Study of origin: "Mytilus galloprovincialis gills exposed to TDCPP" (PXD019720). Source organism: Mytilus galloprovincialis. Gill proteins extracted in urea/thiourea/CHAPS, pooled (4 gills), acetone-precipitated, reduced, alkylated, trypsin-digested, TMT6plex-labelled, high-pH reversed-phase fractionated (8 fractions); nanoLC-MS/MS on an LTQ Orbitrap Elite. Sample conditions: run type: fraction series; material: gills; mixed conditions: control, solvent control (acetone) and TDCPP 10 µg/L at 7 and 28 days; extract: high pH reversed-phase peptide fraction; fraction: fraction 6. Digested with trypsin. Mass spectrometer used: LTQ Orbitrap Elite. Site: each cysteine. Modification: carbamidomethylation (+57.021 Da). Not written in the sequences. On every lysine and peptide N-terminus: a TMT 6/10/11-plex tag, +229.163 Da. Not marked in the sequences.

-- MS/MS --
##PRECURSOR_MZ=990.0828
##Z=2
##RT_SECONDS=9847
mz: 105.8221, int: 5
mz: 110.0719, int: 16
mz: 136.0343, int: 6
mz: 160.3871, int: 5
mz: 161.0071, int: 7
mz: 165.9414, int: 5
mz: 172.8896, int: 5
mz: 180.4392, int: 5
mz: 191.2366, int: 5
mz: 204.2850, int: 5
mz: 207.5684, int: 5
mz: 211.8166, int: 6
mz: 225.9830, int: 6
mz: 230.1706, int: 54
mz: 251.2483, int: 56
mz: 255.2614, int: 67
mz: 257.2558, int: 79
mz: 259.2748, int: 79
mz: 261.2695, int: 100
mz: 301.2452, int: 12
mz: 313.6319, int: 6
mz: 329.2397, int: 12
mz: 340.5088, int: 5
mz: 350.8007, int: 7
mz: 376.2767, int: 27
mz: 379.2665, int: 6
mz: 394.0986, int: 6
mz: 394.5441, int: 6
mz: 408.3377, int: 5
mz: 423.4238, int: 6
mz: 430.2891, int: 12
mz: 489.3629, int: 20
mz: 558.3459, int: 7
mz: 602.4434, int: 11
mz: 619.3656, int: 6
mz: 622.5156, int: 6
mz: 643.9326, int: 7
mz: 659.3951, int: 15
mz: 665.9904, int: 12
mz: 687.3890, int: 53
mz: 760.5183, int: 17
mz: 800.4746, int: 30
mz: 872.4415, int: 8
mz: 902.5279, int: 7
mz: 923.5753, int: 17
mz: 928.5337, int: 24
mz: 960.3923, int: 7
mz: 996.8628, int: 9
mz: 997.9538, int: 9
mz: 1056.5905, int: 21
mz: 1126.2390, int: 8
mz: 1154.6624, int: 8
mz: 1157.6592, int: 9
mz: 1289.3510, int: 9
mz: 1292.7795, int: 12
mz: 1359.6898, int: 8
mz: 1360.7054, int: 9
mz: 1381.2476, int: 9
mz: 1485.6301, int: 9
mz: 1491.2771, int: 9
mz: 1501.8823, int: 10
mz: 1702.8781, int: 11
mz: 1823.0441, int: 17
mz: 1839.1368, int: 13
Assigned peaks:
376.28: y1 +K
489.36: y2 +L
602.44: y3 +L
760.52: y5 +GT
923.58: y6 +Y
1292.78: y9 +LQQ
329.24: b1 +V
430.29: b2 +T
558.35: b3 +Q
687.39: b4 +E
800.47: b5 +L
928.53: b6 +Q
1056.59: b7 +Q
1360.71: b10-NH3
301.25: a1
659.40: a4
230.17: intact tag
Top hit: VTQELQQYGTLLK
Conf.: confident, 99%
Could also be: -
Formula: C84[13C]8H153N19[15N]2O26
Precursor error: +0.3 ppm
Matched intensity: 33%
Bond coverage: 11 of 12
Order taken from the database: G9-T10